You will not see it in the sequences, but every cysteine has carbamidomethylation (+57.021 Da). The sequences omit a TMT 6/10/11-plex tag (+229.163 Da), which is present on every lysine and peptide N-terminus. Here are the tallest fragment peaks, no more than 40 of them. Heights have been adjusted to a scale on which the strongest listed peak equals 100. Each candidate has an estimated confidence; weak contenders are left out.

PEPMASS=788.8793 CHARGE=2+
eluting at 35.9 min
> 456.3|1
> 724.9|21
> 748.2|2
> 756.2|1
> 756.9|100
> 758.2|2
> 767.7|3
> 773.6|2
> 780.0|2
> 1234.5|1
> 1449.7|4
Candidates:
  LLSNM[Oxidation]M[Oxidation]CQYR (0.90)
Chemical formula: C62[13C]4H110N17[15N]O20S3; Mass error: +1.9 ppm; Explained intensity: 6%; Protein: Proteasome subunit beta type-8 (PSMB8, P28062); Protein positions: 154-163; Protein's organism: Homo sapiens; Observed mass: 1575.744 Da
Annotated peaks:
m/z 780.0: parent-H2O++
m/z 773.6: y5
m/z 756.2: y5-NH3
m/z 456.3: b2
m/z 1234.5: y9

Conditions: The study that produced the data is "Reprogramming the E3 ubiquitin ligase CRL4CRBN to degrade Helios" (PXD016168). The origin of the sample is Homo sapiens. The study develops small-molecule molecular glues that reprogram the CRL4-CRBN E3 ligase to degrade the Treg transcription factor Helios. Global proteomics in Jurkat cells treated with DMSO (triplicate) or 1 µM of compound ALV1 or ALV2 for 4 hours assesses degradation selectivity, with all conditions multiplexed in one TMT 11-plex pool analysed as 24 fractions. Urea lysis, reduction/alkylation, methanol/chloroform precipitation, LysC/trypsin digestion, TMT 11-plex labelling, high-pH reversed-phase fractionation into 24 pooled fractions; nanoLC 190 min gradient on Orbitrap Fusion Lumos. Conditions of this sample: run type: fraction series; strain: Jurkat; material: cells; health: T-cell acute lymphoblastic leukemia cell line; time: 4 hours; tmt channels: vehicle (DMSO) x3, ALV1 1 µM, ALV2 1 µM; fraction: 3. Digest: trypsin. These are CID spectra acquired on Orbitrap Fusion Lumos. Fragments were measured at unit resolution, so match them within 0.5 m/z.